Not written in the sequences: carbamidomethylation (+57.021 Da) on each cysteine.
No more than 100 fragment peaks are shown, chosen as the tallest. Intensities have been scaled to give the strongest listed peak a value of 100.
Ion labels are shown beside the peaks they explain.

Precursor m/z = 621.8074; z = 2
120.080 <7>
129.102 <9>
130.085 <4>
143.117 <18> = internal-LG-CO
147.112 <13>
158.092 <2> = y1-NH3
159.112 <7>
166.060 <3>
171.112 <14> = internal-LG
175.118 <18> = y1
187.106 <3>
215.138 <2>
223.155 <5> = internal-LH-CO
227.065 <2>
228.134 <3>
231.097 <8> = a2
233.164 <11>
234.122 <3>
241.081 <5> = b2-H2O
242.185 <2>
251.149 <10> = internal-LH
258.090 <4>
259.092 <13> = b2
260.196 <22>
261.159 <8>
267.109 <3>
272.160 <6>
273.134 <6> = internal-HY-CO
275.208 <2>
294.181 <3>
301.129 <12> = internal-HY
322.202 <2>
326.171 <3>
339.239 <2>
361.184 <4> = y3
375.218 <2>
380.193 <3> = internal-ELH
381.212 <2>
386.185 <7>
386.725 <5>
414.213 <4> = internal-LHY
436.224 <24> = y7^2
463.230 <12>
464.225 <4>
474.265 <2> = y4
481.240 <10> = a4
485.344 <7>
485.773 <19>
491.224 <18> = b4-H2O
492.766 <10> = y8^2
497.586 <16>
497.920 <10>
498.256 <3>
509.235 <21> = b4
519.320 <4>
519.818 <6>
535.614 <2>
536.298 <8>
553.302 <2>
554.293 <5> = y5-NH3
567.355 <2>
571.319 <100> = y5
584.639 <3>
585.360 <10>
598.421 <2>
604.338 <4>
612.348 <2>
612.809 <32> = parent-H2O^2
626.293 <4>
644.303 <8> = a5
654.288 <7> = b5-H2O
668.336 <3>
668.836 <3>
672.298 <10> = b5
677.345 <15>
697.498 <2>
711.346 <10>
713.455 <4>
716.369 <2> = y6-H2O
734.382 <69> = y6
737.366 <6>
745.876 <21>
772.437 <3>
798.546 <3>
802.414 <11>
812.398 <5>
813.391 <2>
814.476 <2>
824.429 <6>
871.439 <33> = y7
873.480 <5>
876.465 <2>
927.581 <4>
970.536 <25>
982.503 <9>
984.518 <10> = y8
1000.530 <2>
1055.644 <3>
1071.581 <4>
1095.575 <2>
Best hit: EELHYPLGER [firm, 99%]
Modifications: none
Error: -3.1 ppm
Explained intensity: 54%
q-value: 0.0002
Protein match: Reticulocalbin-2 (RCN2, Q14257)
Organism: Homo sapiens
Peptide ends: one end was not made by the enzyme
Order not shown by the fragments: G8-E9

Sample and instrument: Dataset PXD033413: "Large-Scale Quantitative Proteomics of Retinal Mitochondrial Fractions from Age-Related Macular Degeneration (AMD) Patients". The sample analysed here came from Homo sapiens. Recorded for this sample: material: retinal pigment epithelium, organelle-enriched fraction; clinical group: early AMD (Minnesota Grading System stage 2). Cleavage enzyme: trypsin. Tandem mass spectra were obtained on Orbitrap Fusion Lumos.